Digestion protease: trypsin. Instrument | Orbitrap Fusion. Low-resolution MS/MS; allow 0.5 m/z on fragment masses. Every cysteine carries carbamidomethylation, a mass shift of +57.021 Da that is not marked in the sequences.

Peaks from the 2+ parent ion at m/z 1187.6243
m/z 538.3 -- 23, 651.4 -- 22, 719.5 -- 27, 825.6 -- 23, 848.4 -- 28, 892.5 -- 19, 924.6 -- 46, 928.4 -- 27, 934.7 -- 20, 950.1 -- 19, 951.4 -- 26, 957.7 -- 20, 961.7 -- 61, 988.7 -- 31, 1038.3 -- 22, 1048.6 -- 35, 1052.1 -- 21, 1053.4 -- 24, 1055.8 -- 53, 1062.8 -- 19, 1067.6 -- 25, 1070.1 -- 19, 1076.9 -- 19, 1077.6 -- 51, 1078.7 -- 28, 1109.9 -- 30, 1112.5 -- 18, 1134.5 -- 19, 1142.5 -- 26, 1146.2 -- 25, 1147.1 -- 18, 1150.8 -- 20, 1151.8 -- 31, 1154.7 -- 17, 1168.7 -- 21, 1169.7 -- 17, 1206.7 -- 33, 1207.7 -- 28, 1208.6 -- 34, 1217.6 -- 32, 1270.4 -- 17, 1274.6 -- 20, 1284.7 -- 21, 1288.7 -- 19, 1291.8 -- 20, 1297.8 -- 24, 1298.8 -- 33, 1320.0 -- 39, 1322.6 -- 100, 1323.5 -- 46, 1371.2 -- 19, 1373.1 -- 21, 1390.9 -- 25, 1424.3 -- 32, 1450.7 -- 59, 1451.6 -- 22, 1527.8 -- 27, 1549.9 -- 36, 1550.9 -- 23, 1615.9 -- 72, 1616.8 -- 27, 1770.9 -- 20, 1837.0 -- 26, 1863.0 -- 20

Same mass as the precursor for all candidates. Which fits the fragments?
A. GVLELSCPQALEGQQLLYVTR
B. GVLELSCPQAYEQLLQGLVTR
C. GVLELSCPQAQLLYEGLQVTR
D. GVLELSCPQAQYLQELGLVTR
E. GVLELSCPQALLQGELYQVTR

A, peptide GVLELSCPQALEGQQLLYVTR.

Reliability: high, 99%
Annotated peaks:
y4: 538.3
y5: 651.4
y7: 892.5
y17^2: 988.7
y18^2: 1053.4
b10: 1055.8
y9: 1077.6
y9 isotope: 1078.7
y19^2: 1109.9
b11-H2O: 1150.8
b11: 1168.7
b11 isotope: 1169.7
y10: 1206.7
y10 isotope: 1207.7
b12: 1297.8
y11: 1320.0
y12: 1390.9
y14: 1615.9
y14 isotope: 1616.8
b17: 1837.0
y16: 1863.0